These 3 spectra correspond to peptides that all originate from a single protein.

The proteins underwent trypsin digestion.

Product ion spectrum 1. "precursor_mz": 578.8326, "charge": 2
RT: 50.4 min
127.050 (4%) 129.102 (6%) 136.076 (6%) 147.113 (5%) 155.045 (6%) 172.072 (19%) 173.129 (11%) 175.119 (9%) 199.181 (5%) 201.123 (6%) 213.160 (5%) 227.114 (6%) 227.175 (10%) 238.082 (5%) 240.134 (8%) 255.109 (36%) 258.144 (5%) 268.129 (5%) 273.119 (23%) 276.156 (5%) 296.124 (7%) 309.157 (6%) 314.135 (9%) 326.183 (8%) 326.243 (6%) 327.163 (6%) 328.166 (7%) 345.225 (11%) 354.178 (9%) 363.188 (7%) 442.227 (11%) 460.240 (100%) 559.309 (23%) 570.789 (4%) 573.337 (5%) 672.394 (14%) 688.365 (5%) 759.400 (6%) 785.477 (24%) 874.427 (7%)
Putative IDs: {"GNTVLIVPSEK": "very high"}
Fragment ions:
129.102,y1-18
147.113,y1
155.045,b2-17
172.072,b2
173.129,TV-28 internal
199.181,LI-28 internal
201.123,TV internal
213.160,VL internal
227.175,LI internal
255.109,b3-18
258.144,y2-18
273.119,b3
276.156,y2
296.124,PSE-18 internal
314.135,PSE internal
326.243,VLI internal
354.178,b4-18
363.188,y3
442.227,y4-18
460.240,y4
559.309,y5
672.394,y6
785.477,y7

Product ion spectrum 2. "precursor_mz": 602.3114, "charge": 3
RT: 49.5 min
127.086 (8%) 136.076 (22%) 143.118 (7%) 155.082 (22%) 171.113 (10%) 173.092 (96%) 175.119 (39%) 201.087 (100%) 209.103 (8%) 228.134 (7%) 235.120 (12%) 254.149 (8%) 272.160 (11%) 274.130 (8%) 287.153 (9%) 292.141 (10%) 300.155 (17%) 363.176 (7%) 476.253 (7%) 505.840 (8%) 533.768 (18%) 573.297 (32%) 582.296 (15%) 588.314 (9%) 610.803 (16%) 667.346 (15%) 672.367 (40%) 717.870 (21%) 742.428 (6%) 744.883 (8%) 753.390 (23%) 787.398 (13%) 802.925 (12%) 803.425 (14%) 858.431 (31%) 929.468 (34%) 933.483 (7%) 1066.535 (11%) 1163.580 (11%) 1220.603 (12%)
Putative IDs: {"AEVATLGPHAADVPSVDR": "very high"}
Fragment ions:
127.086,GP-28 internal
143.118,VA-28 internal
155.082,GP internal
171.113,VA internal
173.092,a2
175.119,y1
201.087,b2
209.103,HA internal
235.120,PH internal
272.160,a3
287.153,y5^2
292.141,GPH internal
300.155,b3
363.176,GPHA internal
533.768,y10^2
573.297,y5
582.296,y11^2
610.803,y12^2
667.346,y13^2
672.367,y6
717.870,y14^2
753.390,y15^2
787.398,y7
802.925,y16^2
803.425,y16^2 iso1
858.431,y8
929.468,y9
1066.535,y10
1163.580,y11
1220.603,y12

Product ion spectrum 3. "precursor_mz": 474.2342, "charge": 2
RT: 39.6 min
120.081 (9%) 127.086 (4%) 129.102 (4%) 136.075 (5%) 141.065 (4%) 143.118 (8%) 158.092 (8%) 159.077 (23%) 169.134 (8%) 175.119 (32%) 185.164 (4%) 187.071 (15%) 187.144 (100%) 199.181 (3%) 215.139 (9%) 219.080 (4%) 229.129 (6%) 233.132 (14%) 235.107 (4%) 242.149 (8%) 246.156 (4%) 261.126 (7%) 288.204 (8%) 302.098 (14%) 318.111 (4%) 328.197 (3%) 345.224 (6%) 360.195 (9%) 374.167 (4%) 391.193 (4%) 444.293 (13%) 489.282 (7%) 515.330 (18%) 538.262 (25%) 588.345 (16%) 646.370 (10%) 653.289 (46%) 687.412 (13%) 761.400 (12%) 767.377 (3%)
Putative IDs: {"DADMAVVAR": "very high"}
Fragment ions:
158.092,y1-17
159.077,a2
175.119,y1
187.071,b2
229.129,y2-17
246.156,y2
302.098,b3
318.111,ADM internal
328.197,y3-17
345.224,y3
444.293,y4
515.330,y5
646.370,y6
761.400,y7

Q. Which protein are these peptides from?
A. Retinaldehyde dehydrogenase (PTSG_11163, F2USL7, Salpingoeca rosetta).

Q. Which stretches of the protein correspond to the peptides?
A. DADMAVVAR (196-204), AEVATLGPHAADVPSVDR (586-603), GNTVLIVPSEK (766-776).

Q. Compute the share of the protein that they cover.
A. 38/885 residues (4%).